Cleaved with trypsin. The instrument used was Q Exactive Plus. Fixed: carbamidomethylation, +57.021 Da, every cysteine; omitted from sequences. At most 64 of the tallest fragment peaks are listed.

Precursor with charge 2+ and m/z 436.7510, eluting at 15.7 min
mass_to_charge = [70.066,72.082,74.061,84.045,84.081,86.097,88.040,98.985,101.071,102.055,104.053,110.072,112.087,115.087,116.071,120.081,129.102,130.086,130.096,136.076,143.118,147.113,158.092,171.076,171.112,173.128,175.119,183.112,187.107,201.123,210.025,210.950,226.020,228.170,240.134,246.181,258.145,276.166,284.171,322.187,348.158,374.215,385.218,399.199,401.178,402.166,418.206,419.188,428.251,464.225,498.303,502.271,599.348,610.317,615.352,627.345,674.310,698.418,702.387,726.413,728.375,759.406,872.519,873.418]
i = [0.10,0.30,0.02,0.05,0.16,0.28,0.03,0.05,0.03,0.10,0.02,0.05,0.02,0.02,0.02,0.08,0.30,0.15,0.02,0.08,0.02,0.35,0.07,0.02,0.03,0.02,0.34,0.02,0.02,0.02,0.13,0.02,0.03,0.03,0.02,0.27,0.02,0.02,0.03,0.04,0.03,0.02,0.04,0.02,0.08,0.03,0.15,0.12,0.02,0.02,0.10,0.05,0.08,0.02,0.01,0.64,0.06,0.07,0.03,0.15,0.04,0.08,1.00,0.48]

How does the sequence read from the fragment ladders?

Converting the precursor at m/z 436.7510 (2+) to neutral mass gives 871.487 Da.

The y ions, taken from the C-terminus, build up from water plus a proton (19.018):
y1 175.119: +156.101 = R
y3 374.215: +199.096 = a mass that would fit A + Q
y4 502.271: +128.056 = Q
y5 615.352: +113.081 = L/I
y6 702.387: +87.035 = S
y7 759.406: +57.019 = G
Remainder from the last y ion to MH+: 113.09 = L/I

b ions in order from the N-terminus, measured from a proton (1.007):
b2 171.112: +170.105 = a mass that would fit A + V, or G + L/I
b3 258.145: +87.033 = S
b? 627.345: +369.200 = a stretch that the mass alone does not identify
Step from the final b ion to the whole peptide (MH+ - H2O): 227.14 = a mass that would fit A + R, or L/I + N, or Q + V

From b 627.345, y 374.215 and the neutral mass: 128.06 = Q
From b 627.345, y 175.119 and the neutral mass: 71.04 = A

LGSLQQAR matches; calculated mass 871.488 Da. The mass differences alone cannot distinguish L from I.

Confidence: confident, 99%
Annotation:
627.345,b6
175.119,y1
86.097,L/I immonium
599.348,a6
759.406,y7
158.092,y1-NH3
84.045,Q-NH3 immonium
502.271,y4
702.387,y6
101.071,Q immonium
171.112,b2
112.087,R-NH3 immonium
240.134,b3-H2O
374.215,y3
258.145,b3
610.317,b6-NH3
143.118,a2
615.352,y5